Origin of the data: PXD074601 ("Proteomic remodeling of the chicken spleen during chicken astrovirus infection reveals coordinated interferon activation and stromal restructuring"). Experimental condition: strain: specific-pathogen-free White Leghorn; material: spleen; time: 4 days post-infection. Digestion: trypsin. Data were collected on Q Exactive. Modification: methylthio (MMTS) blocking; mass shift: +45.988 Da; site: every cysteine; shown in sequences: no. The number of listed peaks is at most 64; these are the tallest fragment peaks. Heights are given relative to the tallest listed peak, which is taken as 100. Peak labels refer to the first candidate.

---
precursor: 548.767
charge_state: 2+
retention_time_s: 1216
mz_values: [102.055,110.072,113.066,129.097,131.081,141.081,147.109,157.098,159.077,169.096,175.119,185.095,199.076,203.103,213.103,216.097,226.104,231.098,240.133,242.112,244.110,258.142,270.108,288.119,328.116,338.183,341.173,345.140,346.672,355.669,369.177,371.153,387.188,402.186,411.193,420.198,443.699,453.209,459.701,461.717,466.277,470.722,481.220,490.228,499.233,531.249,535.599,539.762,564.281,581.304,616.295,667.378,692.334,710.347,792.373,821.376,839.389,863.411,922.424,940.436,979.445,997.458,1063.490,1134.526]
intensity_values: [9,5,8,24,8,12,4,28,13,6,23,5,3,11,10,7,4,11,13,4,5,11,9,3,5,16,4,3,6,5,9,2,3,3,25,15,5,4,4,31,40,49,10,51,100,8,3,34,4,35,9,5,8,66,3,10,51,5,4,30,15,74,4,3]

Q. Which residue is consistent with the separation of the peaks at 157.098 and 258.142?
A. For a gap of 101.044, the match is threonine (T), with residue mass 101.048.

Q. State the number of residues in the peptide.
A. 9 amino acid residues.

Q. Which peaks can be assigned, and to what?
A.
mz,ion
102.055,immonium E
131.081,internal-GT-CO
157.098,b2
159.077,internal-GT
175.119,y1
203.103,internal-TE-CO
231.098,internal-TE
240.133,b3-H2O
258.142,b3
270.108,internal-GTE-H2O
288.119,internal-GTE
338.183,y2
346.672,y5-H2O²⁺
369.177,b4-H2O
387.188,b4
411.193,y6-H2O²⁺
420.198,y6²⁺
466.277,y3
470.722,y7²⁺
490.228,y8-H2O²⁺
499.233,y8²⁺
539.762,precursor-H2O²⁺
564.281,y4-NH3
581.304,y4
692.334,y5-H2O
710.347,y5
821.376,y6-H2O
839.389,y6
922.424,b8
940.436,y7
979.445,y8-H2O
997.458,y8

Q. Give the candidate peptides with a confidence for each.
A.
  VGTEEDKYR: 0.99
Likely also present: TNEAPAAEASDDKEAK (3+), giving b2 216.097, b3 345.140, y7 792.373, y8 863.411, y10 1063.490, y11 1134.526